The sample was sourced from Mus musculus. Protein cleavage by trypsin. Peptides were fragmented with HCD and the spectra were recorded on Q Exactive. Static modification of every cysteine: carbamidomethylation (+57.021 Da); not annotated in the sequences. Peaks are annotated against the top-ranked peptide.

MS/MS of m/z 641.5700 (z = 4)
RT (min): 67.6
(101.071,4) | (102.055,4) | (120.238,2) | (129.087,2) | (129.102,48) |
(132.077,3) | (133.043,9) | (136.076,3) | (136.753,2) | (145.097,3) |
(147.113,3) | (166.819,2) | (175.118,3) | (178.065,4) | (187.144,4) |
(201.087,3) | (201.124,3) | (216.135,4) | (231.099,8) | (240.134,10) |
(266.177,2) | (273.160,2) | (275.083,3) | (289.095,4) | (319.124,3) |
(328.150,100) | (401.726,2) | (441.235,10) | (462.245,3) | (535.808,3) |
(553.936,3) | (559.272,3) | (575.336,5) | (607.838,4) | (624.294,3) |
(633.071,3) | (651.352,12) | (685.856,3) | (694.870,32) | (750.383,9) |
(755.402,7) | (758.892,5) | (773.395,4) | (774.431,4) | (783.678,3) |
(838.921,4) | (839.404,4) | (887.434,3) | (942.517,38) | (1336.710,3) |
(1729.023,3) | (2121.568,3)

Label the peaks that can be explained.
y1 (175.118), y3 (462.245), y4 (575.336), y6 (774.431), y8 (942.517), y9++ (535.808), y11++ (607.838), y12++ (651.352), y13++ (694.870), y14++ (758.892), y15++ (838.921), b5 (559.272), b7 (773.395), b8 (887.434), y13-H2O++ (685.856), y14-NH3++ (750.383), b2-H2O (240.134), b7-H2O (755.402), a1 (102.055), int. SSGS (319.124), imm Q (101.071), imm C(cam) (133.043)

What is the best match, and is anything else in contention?
EKETATLNCQSSGSKPAAQLTWR
Confidence: secure, 99%

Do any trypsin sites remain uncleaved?
Cleavage was missed after K2, for a total of 1.

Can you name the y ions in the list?
y1, y3, y4, y6, y8, y9, y11, y12, y13, y14 and y15.

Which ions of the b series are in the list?
b5, b7 and b8.